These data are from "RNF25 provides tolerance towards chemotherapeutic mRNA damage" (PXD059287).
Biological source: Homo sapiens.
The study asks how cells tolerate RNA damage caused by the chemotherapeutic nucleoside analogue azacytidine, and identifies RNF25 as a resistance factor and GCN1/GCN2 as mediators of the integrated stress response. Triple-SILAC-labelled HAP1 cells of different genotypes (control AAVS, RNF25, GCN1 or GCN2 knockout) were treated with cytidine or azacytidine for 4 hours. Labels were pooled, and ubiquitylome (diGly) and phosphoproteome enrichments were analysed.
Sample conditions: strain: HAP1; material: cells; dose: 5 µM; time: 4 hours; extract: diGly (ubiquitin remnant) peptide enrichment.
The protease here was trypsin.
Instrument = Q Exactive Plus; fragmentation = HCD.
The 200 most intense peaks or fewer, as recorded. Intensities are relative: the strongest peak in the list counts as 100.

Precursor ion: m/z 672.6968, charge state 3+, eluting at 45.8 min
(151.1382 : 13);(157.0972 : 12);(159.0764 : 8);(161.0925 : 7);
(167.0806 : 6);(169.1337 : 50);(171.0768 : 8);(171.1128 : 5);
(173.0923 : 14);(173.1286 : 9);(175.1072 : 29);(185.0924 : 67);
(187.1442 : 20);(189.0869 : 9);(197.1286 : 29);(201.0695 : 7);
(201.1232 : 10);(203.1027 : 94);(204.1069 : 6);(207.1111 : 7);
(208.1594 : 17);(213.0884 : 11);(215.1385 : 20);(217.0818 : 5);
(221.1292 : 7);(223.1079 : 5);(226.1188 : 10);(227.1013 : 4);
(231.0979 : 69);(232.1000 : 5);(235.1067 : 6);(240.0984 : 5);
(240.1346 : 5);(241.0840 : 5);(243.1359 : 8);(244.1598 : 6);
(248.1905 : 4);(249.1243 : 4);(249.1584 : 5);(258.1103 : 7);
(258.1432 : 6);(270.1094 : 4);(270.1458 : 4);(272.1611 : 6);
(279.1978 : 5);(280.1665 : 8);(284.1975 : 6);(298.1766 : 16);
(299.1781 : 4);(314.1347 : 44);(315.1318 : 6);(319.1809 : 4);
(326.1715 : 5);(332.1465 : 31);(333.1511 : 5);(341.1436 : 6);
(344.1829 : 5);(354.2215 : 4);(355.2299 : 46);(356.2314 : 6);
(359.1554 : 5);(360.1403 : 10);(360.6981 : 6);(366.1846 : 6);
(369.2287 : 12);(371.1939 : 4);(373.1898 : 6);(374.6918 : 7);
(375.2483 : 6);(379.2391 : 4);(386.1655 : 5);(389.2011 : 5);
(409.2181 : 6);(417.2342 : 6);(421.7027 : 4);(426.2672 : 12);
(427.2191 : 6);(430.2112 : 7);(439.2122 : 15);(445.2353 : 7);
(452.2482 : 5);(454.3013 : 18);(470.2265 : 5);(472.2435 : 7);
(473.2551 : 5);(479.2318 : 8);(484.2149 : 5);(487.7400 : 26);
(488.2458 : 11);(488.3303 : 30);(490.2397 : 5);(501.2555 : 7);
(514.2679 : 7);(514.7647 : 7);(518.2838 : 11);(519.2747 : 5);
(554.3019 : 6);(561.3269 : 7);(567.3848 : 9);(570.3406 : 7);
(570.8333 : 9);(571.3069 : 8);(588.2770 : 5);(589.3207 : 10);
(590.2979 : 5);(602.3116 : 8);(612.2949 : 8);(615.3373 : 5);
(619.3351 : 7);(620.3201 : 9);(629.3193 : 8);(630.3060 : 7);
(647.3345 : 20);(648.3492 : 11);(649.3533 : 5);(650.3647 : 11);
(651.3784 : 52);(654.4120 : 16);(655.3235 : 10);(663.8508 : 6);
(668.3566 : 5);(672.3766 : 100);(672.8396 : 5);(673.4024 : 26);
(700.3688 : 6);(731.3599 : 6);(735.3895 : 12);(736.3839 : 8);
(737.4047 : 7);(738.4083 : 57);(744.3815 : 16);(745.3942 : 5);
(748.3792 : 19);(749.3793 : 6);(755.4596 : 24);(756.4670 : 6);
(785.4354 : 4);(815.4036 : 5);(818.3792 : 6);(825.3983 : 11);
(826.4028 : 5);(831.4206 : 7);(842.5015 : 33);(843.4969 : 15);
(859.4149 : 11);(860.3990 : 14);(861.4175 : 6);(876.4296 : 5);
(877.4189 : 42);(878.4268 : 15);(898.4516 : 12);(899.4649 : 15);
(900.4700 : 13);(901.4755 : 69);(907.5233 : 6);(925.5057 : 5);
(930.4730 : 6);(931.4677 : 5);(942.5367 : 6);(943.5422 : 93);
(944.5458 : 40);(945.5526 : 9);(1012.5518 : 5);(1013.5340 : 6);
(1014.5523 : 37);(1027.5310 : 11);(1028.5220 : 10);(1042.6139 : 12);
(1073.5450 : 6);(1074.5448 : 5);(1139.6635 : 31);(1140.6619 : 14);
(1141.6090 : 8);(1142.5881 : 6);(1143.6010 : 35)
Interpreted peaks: y1 (151.1382) | y2 (208.1594) | y3 (355.2299) | y4 (454.3013) | y5 (567.3848) | y5 2+ (284.1975) | y6 (654.4120) | y7 (755.4596) | y8 (842.5015) | y9 (943.5422) | y10 (1042.6139) | y11 (1139.6635) | y11 2+ (570.3406) | b2 (231.0979) | b3 (360.1403) | b5 (620.3201) | b6 (748.3792) | b6 2+ (374.6918) | b7 (877.4189) | b7 2+ (439.2122) | b8 2+ (487.7400) | b9 (1073.5450) | b15 2+ (831.4206) | y7-H2O 2+ (369.2287) | y11-H2O 2+ (561.3269) | b2-H2O (213.0884) | b5-H2O (602.3116) | b6-NH3 (731.3599) | b6-NH3 2+ (366.1846) | b7-H2O (859.4149) | b7-NH3 (860.3990) | b7-H2O 2+ (430.2112) | b8-NH3 2+ (479.2318) | a2 (203.1027) | a3 (332.1465) | int. TS-CO (161.0925) | int. PV-CO (169.1337) | int. TS-H2O (171.0768) | int. VT-CO (173.1286) | int. TS (189.0869) | int. PV (197.1286) | int. VT (201.1232) | int. EP (227.1013) | int. QE-H2O (240.0984) | int. QE (258.1103) | int. PVT-H2O (280.1665) | int. PVT (298.1766) | int. EPV (326.1715) | int. QQE (386.1655) | int. VTST (389.2011) | int. EPVT (427.2191) | int. EEK[Label:2H(4)]Q (519.2747) | a2 13C (204.1069) | b2 13C (232.1000) | int. PVT 13C (299.1781) | a3 13C (333.1511) | y3 13C (356.2314) | b8 2+ 13C (488.2458) | b6 13C (749.3793) | y7 13C (756.4670) | b7 13C (878.4268) | y9 13C (944.5458) | y9 13C2 (945.5526) | b9 13C (1074.5448) | y11 13C (1140.6619)
Peptide candidates: {"TEEK[Label:2H(4)]QQEPVTSTSLVFGK[Label:2H(4)]": "99%"}
Modified residues: a SILAC label on K4 and a SILAC label on K18
Mass error: +1.1 ppm
Intensity explained: 46%
Backbone bonds with an ion: 15 of 17
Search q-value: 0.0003
Source protein: Nuclear pore complex protein Nup153 (NUP153, P49790)
Position in protein: 1103-1120
Taxon: Homo sapiens
Order taken from the database: T1-E2, K4-Q5